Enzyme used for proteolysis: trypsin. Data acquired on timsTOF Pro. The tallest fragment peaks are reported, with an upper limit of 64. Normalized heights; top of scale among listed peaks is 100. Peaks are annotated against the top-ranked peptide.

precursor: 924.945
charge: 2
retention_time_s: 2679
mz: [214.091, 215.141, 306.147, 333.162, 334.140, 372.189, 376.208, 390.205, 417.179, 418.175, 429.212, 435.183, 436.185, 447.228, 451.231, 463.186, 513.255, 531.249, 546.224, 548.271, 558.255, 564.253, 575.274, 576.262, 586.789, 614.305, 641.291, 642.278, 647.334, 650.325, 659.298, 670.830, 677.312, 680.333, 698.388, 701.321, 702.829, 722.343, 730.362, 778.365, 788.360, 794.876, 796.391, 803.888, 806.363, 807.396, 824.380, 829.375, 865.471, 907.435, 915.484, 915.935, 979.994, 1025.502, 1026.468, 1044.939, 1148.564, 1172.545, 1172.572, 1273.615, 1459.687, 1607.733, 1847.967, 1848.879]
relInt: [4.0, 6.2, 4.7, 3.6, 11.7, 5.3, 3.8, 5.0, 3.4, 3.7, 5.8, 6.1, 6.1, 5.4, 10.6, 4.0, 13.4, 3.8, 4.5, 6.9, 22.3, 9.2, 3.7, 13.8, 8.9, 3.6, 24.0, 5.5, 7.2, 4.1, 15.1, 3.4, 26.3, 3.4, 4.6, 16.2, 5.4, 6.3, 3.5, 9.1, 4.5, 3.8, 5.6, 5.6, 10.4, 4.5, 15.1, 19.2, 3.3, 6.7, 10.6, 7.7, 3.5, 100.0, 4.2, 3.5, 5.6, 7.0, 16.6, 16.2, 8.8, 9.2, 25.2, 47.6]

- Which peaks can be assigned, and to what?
  451.231 = y3, 614.305 = y4, 701.321 = y5, 829.375 = y6, 1025.502 = y8, 513.255 = y8++, 1172.572 = y9, 586.789 = y9++, 1273.615 = y10, 1459.687 = y12, 803.888 = y13++, 390.205 = b3, 447.228 = b4, 576.262 = b5, 677.312 = b6, 824.380 = b7, 1148.564 = b10, 794.876 = y13-H2O++, 372.189 = b3-H2O, 429.212 = b4-H2O, 558.255 = b5-H2O, 659.298 = b6-H2O, 806.363 = b7-H2O, 215.141 = a2, 548.271 = a5, 796.391 = a7, 915.935 = prec-H2O++, 1848.879 = prec, 334.140 = internal FGE, 435.183 = internal FGET

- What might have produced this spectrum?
  ELFGETFPVQSYFER [firm, 99%]

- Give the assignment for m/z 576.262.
  m/z 576.262 = b5; the first 5 residues (ELFGE), charge 1+.

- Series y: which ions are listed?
  y3, y4, y5, y6, y8, y9, y10, y12 and y13.

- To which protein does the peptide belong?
  Phosphatase/phosphohexomutase family protein (CCNA_02181, A0A0H3C8E9), residues 62 to 76.

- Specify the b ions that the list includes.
  b3, b4, b5, b6, b7 and b10.